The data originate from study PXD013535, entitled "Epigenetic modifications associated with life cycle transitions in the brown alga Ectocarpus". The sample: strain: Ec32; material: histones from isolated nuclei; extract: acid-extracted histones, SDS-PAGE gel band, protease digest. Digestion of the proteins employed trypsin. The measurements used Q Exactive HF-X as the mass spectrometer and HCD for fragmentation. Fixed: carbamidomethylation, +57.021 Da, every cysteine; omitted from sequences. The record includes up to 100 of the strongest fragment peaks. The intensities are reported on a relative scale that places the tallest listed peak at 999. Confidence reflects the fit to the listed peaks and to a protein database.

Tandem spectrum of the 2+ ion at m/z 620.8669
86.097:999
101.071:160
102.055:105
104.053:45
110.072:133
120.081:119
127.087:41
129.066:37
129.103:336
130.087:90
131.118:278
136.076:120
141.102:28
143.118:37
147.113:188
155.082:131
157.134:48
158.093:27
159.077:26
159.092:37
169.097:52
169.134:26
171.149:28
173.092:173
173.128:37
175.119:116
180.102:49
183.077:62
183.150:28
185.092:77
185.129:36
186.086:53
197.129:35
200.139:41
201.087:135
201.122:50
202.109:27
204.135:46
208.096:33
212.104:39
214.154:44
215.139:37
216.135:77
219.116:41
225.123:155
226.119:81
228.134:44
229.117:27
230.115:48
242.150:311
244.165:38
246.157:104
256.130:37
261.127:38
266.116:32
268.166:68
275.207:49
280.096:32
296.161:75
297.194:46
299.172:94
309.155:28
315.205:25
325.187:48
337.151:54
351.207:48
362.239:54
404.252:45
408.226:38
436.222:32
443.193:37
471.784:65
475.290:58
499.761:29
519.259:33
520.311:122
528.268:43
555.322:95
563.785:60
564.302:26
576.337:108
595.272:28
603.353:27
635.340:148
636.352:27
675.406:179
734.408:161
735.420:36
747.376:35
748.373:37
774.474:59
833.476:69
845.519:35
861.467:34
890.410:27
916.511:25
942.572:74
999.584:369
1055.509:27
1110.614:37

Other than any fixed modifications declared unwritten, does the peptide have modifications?
No.

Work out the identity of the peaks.
147.113: y1 +K, 404.252: y4 +GSI, 475.290: y5 +A, 576.337: y6 +T, 675.406: y7 +V, 774.474: y8 +V, 845.519: y9 +A, 942.572: y10 +P, 471.784: y10²⁺, 999.584: y11 +G, 242.150: b2 +IQ, 299.172: b3 +G, 129.103: y1-H2O, 130.087: y1-NH3, 1110.614: y12-NH3, 555.322: y12-H2O²⁺, 225.123: b2-NH3, 214.154: a2, 212.104: int. TAG-H2O, 226.119: int. GPA, 230.115: int. TAG, 268.166: int. PAV, 325.187: int. GPAV, 86.097: immonium L/I, 101.071: immonium Q

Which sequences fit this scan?
IQGPAVVTAGSIK
Confidence: firm
Could also be: nothing close
Looks chimeric with: EALM[Oxidation]TTVHAMTATQM[Oxidation]VVDGTSKK/4 at m/z 621.31, with 201.087: b2, 275.207: y2, 362.239: y3, 520.311: y5, 635.340: y6, 734.408: y7, 833.476: y8